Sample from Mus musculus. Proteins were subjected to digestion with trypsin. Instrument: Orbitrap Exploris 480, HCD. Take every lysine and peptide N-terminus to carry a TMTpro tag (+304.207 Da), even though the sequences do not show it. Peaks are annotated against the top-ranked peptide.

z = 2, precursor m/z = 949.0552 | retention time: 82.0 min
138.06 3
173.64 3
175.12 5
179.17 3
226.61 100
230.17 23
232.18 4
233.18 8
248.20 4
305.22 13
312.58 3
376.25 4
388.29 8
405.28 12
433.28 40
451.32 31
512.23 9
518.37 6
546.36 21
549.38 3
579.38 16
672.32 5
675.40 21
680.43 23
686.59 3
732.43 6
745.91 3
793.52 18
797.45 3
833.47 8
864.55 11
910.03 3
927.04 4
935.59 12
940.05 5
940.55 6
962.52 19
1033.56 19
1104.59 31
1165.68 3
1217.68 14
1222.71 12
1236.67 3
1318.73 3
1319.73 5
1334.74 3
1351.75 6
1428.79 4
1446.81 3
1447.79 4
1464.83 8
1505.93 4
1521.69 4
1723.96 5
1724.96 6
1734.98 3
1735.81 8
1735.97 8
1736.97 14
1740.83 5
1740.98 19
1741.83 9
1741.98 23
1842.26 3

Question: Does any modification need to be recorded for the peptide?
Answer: Modifications to report: none.

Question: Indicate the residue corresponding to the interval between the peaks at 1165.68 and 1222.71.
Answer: A residue mass of 57.02, that of glycine (G), matches the observed gap of 57.03.

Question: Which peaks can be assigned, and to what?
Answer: whole tag at 305.22, a1 at 405.28, b1 at 433.28, y1 at 451.32, a2 at 518.37, b2 at 546.36, y2 at 579.38, b3 at 675.40, y3 at 680.43, b4 at 732.43, y4 at 793.52, b5 at 833.47, y5 at 864.55, y6 at 935.59, parent-H2O++ at 940.05, parent-NH3++ at 940.55, b6 at 962.52, b7 at 1033.56, b8 at 1104.59, y8 at 1165.68, b9 at 1217.68, y9 at 1222.71, b10 at 1318.73, b10 isotope at 1319.73, y10 at 1351.75, b11-H2O at 1428.79, y11-H2O at 1446.81, y11 at 1464.83

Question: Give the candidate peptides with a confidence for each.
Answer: QIEGTEAALTQK
Estimated confidence: 99%

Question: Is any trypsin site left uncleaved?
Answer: No.

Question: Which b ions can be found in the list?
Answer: b1, b2, b3, b4, b5, b6, b7, b8, b9 and b10.

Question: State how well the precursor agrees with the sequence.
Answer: The calculated m/z comes out at 949.0479, for an error of +7.6 ppm.

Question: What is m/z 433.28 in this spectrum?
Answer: m/z 433.28, ion b1, the first residue (Q), charge 1+.